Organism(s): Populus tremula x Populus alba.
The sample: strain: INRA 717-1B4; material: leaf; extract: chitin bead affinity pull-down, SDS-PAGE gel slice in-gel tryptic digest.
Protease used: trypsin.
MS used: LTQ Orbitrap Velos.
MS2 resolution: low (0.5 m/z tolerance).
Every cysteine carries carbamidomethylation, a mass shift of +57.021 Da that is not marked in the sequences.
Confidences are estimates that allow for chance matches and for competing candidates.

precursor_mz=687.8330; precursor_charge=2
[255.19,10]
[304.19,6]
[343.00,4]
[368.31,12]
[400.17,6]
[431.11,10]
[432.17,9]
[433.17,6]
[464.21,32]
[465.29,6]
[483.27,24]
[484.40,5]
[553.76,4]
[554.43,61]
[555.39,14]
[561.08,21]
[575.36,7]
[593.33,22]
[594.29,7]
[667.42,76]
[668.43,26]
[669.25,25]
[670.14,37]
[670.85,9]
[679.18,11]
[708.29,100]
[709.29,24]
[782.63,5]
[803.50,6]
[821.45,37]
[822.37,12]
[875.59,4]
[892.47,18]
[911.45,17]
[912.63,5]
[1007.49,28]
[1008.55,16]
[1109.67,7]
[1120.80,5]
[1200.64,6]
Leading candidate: [Formyl]-IILDALDECER
Certainty: 90%
Elemental formula: C57H95N15O22S; Explained intensity: 82%; Measured neutral mass: 1373.651 Da
Peak assignments: y2 at 304.19, y3 at 464.21, y4 at 593.33, y5 at 708.29, y6 at 821.45, y7 at 892.47, y8 at 1007.49, y9 2+ at 561.08, b2 at 255.19, b3 at 368.31, b4 at 483.27, b5 at 554.43, b6 at 667.42, b7 at 782.63, b8 at 911.45, b10 at 1200.64, y4-H2O at 575.36, y6-H2O at 803.50, precursor-H2O 2+ at 679.18, b4 isotope at 484.40, b5 isotope at 555.39, y4 isotope at 594.29, b6 isotope at 668.43, y5 isotope at 709.29, y6 isotope at 822.37, b8 isotope at 912.63, y8 isotope at 1008.55